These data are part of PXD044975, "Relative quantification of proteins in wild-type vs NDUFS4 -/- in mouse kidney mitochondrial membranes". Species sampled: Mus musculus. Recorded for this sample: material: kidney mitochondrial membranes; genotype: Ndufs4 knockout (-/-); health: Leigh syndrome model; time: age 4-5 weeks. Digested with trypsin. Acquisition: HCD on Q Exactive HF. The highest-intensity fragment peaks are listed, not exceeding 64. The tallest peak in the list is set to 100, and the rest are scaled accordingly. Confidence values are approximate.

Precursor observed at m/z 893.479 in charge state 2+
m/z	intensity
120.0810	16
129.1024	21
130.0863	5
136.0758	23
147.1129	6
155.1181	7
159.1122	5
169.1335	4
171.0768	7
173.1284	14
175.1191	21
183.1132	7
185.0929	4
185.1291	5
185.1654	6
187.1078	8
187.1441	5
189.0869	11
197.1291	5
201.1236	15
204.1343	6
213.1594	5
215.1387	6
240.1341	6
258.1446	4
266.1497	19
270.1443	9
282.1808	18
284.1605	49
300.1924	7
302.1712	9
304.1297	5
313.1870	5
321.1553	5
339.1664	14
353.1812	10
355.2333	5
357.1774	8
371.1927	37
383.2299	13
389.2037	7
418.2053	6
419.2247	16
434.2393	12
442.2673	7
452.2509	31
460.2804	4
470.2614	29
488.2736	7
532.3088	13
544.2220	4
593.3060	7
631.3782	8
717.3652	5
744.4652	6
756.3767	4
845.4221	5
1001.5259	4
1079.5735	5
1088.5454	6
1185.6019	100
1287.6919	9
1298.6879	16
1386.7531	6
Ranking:
#1 STLSVIPSGVQWIQDR (99%)
Calculated mass: 1784.9421 Da | Cleavages seen: 11 of 15 | From protein: Sulfide:quinone oxidoreductase, mitochondrial (Sqor, Q9R112) | Protein positions: 102-117 | Protein's organism: Mus musculus | Neutral mass: 1784.943 Da
Identified fragments: y_10 (1185.6019); b_3-H2O (284.1605); b_4-H2O (371.1927); b_5-H2O (470.2614); y_1 (175.1191); internal-LSV-H2O (282.1808); y_11 (1298.6879); internal-LS (201.1236); internal-LS-CO (173.1284); b_2 (189.0869); b_3 (302.1712); internal-IQD (357.1774); internal-SV (187.1078); internal-LSV (300.1924); y_10++ (593.3060); internal-LS-H2O (183.1132); b_2-H2O (171.0768); b_5 (488.2736); b_4 (389.2037); y_3 (418.2053); internal-TL (215.1387); y_9 (1088.5454); internal-VI-CO (185.1654); internal-SV-CO (159.1122); internal-VI (213.1594); internal-TL-CO (187.1441); y_5 (717.3652); internal-TL-H2O (197.1291); y_6 (845.4221); a_5 (460.2804); internal-PS (185.0929); y_8 (1001.5259)